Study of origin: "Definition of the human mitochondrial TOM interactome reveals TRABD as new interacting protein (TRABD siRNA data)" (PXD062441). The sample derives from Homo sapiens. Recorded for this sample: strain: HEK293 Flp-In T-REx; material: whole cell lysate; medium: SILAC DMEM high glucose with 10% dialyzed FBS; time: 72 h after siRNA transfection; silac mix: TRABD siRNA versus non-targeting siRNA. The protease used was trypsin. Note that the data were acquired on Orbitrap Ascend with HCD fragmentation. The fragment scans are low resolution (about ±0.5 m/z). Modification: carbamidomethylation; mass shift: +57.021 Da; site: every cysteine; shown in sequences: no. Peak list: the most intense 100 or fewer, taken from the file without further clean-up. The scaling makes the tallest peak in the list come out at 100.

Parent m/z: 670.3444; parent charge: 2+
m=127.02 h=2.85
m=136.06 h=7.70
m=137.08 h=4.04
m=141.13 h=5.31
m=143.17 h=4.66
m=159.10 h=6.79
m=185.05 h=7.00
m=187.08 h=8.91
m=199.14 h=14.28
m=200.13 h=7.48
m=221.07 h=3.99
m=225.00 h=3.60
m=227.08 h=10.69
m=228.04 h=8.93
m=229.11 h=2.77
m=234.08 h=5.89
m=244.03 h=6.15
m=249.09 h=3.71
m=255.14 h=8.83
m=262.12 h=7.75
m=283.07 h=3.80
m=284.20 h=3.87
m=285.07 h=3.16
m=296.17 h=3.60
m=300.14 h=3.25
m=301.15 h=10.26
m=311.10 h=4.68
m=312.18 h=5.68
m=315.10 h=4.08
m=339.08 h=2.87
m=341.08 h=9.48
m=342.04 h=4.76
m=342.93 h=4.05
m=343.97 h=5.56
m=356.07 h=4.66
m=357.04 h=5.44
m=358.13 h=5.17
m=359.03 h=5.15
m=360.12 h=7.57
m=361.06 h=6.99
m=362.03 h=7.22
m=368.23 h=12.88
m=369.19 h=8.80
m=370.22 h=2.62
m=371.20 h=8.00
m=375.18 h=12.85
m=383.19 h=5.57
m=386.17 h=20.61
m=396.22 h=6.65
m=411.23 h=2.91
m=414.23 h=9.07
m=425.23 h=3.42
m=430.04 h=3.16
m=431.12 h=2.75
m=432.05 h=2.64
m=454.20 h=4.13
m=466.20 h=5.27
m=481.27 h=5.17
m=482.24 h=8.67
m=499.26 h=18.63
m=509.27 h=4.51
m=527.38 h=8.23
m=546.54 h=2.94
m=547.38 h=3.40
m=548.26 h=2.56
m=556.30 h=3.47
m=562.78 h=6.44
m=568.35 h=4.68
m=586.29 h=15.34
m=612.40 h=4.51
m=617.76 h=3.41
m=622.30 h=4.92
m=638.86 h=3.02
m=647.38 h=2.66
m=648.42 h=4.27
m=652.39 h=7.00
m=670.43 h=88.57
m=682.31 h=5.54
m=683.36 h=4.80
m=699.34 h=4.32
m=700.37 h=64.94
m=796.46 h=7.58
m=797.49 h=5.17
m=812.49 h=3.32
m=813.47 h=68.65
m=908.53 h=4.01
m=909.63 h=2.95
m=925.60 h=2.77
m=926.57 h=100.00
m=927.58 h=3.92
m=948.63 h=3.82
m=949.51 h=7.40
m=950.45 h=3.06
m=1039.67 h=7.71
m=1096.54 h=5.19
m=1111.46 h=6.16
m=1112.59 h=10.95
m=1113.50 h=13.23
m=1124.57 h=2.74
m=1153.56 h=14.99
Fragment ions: 159.10 = a2, 187.08 = b2, 227.08 = b3-NH3, 244.03 = b3, 283.07 = b4-H2O, 296.17 = y2-H2O, 301.15 = b4, 371.20 = y3, 386.17 = a5, 396.22 = b5-H2O, 414.23 = b5, 481.27 = y4-H2O, 482.24 = y4-NH3, 499.26 = y4, 509.27 = b6-H2O, 527.38 = b6, 586.29 = y5, 612.40 = a7, 622.30 = b7-H2O, 682.31 = y6-H2O, 700.37 = y6, 796.46 = y7-NH3, 813.47 = y7, 908.53 = y8-H2O, 909.63 = y8-H2O 13C, 926.57 = y8, 927.58 = y8 13C, 1039.67 = y9, 1096.54 = y10, 1153.56 = y11
First choice: GEGGILINSQGER[Label:13C(6)15N(4)]
ID confidence: near certain, 99%
Other candidates: nothing close
Calculated monoisotopic mass: 1338.6767 Da; Precursor mass error: -1.8 ppm; Intensity explained: 49%; Backbone bonds with an ion: 9 of 12; Measured neutral mass: 1338.674 Da; Order not shown by the fragments: G1-E2, G11-R13